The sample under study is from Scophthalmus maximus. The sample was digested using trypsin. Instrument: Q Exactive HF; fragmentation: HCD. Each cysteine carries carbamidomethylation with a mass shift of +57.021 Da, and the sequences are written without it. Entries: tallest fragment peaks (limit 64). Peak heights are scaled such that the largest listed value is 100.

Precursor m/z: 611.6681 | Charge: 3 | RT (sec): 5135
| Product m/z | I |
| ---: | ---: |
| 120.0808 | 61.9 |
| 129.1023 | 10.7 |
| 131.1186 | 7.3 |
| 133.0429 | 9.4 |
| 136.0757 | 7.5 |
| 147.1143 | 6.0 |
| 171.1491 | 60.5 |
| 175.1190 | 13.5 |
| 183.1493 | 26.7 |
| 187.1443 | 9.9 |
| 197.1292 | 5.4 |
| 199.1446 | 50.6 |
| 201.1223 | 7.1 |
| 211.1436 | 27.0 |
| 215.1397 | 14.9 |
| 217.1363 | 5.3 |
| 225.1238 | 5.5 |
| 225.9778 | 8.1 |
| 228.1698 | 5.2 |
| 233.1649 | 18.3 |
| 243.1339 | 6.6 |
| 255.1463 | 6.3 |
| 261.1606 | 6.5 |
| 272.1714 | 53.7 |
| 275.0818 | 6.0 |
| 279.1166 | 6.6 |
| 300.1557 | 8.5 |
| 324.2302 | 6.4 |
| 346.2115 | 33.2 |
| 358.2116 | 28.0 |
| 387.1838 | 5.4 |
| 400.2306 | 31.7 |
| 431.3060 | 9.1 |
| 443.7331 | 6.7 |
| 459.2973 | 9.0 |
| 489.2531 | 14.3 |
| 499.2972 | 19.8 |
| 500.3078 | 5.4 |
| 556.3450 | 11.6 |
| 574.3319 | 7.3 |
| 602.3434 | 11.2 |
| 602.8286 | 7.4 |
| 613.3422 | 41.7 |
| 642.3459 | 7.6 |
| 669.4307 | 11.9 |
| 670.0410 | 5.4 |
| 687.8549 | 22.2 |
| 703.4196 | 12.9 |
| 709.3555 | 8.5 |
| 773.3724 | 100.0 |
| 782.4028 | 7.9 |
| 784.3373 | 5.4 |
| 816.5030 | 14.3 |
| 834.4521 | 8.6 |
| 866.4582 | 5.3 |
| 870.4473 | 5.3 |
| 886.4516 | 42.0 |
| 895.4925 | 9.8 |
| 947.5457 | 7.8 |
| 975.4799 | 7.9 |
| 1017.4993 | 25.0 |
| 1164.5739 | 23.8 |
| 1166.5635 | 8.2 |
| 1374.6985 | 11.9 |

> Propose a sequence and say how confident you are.
VVFIPLFMLCNVQPR [99%]

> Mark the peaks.
175.12 = y1 | 272.17 = y2 | 400.23 = y3 | 499.30 = y4 | 613.34 = y5 | 773.37 = y6 | 387.18 = y6^2 | 886.45 = y7 | 443.73 = y7^2 | 1017.50 = y8 | 1164.57 = y9 | 1374.70 = y11 | 687.85 = y11^2 | 199.14 = b2 | 346.21 = b3 | 459.30 = b4 | 556.35 = b5 | 669.43 = b6 | 816.50 = b7 | 947.55 = b8 | 255.15 = y2-NH3 | 171.15 = a2 | 183.15 = int. IP-CO | 211.14 = int. IP | 233.16 = int. FI-CO | 261.16 = int. FI | 275.08 = int. CN | 279.12 = int. FM | 324.23 = int. IPL | 358.21 = int. FIP | 489.25 = int. PLFM | 120.08 = immonium F | 133.04 = immonium C(cam)

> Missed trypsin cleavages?
No missed cleavages.

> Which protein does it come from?
Equilibrative nucleoside transporter 1-like (LOC118283633, A0A8D3E4Y4), residues 452 to 466 (shared; other genes: 2).

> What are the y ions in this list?
y1, y2, y3, y4, y5, y6, y7, y8, y9 and y11.